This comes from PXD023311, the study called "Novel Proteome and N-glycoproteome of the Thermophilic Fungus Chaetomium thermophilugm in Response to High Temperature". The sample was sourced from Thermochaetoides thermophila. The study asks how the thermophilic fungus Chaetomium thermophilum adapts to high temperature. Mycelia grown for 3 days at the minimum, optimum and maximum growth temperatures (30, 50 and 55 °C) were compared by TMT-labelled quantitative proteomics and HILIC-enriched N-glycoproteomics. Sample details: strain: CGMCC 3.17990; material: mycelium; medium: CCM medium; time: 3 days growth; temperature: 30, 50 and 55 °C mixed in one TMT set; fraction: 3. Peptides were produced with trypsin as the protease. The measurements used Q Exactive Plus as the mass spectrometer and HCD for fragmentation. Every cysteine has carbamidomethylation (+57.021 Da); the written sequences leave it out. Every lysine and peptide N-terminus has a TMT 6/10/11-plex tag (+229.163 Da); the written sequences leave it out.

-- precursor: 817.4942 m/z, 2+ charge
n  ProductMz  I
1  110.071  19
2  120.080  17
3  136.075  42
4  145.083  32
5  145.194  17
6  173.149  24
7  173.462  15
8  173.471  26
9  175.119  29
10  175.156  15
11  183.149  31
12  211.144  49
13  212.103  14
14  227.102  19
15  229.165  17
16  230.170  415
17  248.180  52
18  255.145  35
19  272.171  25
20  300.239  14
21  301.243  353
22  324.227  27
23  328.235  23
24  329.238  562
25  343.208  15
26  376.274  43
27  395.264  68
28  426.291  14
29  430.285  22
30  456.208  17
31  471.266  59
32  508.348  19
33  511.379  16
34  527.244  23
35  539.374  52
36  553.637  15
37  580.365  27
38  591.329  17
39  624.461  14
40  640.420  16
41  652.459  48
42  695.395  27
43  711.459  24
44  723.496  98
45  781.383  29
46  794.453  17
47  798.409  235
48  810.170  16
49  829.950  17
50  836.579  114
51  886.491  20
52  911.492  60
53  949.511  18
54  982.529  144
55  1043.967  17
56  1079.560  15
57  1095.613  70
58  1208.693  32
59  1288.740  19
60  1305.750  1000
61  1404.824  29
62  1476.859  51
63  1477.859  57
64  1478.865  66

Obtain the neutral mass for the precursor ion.
That works out to 1632.974 Da: (m/z − 1.00728) × 2.

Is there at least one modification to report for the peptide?
No, none.

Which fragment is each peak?
175.119 y(1) +R; 272.171 y(2) +P; 343.208 y(3) +A; 471.266 y(4) +Q; 798.409 y(7) +PTE; 911.492 y(8) +I; 982.529 y(9) +A; 1095.613 y(10) +I; 1208.693 y(11) +L; 1305.750 y(12) +P; 329.238 b(1) +V; 426.291 b(2) +P; 539.374 b(3) +L; 652.459 b(4) +I; 723.496 b(5) +A; 836.579 b(6) +I; 255.145 y(2)-NH3; 781.383 y(7)-NH3; 301.243 a(1); 511.379 a(3); 624.461 a(4); 183.149 int(PL-CO); 211.144 int(PL); 324.227 int(PLI); 395.264 int(PLIA); 456.208 int(PTEQ); 508.348 int(PLIAI); 527.244 int(PTEQA); 230.170 tag ion

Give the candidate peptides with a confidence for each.
VPLIAIPTEQAPR
Est. probability: 99%

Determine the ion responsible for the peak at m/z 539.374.
The ion b(3) gives the peak at m/z 539.374; it corresponds to the first 3 residues (VPL), charge 1+.

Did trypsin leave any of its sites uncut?
No missed sites.

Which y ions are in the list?
y1, y2, y3, y4, y7, y8, y9, y10, y11 and y12.

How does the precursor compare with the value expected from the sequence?
The m/z calculates to 817.4956, so the error is -1.7 ppm.